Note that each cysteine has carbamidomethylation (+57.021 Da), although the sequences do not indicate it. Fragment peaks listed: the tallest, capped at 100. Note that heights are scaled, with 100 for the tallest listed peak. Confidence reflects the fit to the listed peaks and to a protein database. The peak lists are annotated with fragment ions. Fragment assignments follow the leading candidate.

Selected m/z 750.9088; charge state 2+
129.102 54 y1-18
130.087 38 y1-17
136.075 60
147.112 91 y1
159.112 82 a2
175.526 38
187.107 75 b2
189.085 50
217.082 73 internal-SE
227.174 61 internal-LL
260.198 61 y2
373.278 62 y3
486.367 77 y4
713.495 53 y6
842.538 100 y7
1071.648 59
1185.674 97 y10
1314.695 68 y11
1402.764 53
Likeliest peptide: VSEDDLENLLLIK
P(correct): 99%
Mods: none | Calculated mass: 1499.8083 Da | Error: -3.5 ppm | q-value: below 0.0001 | Organism: Homo sapiens | Neutral mass: 1499.803 Da | Order not shown by the fragments: V1-S2, D4-L6, N8-L9

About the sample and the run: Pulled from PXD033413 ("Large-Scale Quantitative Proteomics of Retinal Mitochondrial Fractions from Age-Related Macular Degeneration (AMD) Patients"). Sample: Homo sapiens. Sample details: material: retinal pigment epithelium, organelle-enriched fraction; clinical group: no AMD (Minnesota Grading System stage 1). The digesting enzyme was trypsin. Instrument | Orbitrap Fusion Lumos.